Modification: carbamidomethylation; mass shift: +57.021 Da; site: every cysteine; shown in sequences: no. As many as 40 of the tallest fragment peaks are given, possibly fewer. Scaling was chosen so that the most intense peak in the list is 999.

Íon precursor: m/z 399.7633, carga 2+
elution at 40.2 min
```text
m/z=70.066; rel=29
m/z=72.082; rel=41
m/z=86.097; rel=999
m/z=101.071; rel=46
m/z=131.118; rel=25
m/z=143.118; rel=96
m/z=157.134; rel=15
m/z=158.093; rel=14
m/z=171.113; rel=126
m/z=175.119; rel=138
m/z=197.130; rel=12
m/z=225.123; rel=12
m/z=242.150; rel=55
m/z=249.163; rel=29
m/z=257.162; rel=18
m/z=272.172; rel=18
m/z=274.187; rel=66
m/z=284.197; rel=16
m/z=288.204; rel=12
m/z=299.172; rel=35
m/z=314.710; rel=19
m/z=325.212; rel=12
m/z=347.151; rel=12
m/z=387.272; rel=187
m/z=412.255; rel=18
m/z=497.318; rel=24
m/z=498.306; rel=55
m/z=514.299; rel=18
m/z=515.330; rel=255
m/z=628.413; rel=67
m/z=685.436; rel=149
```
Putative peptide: LGLQIVR (secure, 98%)
Mass error: -0.3 ppm
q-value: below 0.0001
Stretches of unproven order: none
Interpreted peaks:
m/z 175.12: y1
m/z 274.19: y2
m/z 387.27: y3
m/z 515.33: y4
m/z 628.41: y5
m/z 314.71: y5²⁺
m/z 685.44: y6
m/z 171.11: b2
m/z 284.20: b3
m/z 412.26: b4
m/z 158.09: y1-NH3
m/z 257.16: y2-NH3
m/z 497.32: y4-H2O
m/z 498.31: y4-NH3
m/z 143.12: a2
m/z 242.15: internal LQ
m/z 299.17: internal GLQ
m/z 72.08: immonium V
m/z 86.10: immonium L/I
m/z 101.07: immonium Q

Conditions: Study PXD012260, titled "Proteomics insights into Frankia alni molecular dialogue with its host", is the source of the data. The sample was prepared from Frankia alni ACN14a. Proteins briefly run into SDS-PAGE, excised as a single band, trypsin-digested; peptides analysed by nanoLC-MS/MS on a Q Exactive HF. The sample: strain: ACN14a. Enzyme used for proteolysis: trypsin.